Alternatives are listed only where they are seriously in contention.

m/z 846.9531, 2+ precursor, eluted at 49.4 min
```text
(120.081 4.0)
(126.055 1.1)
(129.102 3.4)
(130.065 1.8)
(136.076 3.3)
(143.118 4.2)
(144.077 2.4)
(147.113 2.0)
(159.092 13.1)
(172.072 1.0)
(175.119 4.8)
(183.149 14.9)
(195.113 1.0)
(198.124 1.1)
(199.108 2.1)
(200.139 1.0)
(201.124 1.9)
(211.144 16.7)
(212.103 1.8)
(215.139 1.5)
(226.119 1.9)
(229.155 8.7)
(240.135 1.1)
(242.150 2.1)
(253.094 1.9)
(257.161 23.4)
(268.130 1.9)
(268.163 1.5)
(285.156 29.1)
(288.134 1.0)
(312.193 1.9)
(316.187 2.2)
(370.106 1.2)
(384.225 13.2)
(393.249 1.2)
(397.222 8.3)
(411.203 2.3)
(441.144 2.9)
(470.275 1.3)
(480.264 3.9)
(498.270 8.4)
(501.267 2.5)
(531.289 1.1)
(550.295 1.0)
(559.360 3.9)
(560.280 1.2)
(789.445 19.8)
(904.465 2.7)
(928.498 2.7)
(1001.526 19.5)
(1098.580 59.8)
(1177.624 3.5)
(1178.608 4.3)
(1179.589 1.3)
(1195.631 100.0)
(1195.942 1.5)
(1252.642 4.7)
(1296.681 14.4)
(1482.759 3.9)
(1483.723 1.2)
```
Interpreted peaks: 1195.63 y11 | 1098.58 y10 | 1001.53 y9 | 211.14 b2 | 183.15 a2 | 1296.68 y12 | 159.09 imm. W | 498.27 b4 | 397.22 b3 | 175.12 y1 | 1178.61 y11-NH3 | 559.36 y5 | 1482.76 y13 | 480.26 b4-H2O | 1177.62 y11-H2O | 904.47 b8 | 501.27 y9^2 | 199.11 int TP | 215.14 int TL | 470.28 a4 | 288.13 int WT | 195.11 int PP
Rank 1: PLWTPPPDTELGTLR (almost certain, 99%)
Mods: none
Calculated mass: 1691.8883 Da
Mass error: +2.0 ppm
Matched intensity: 65%
Bonds covered: 8 of 14
Organism: Mus musculus
Precursor neutral mass: 1691.892 Da
Order not fixed by the main ion series: P1-L2, P7-D8, T9-E10, L11-L14

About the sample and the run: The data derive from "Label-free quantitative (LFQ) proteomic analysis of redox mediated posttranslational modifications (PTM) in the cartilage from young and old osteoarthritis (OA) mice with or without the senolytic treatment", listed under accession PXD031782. Sampled organism(s): Mus musculus. Recorded for this sample: strain: C57BL/6; material: knee joint cartilage; health: osteoarthritis (anterior cruciate ligament transection). Digestion was done with trypsin. Acquired on Q Exactive HF.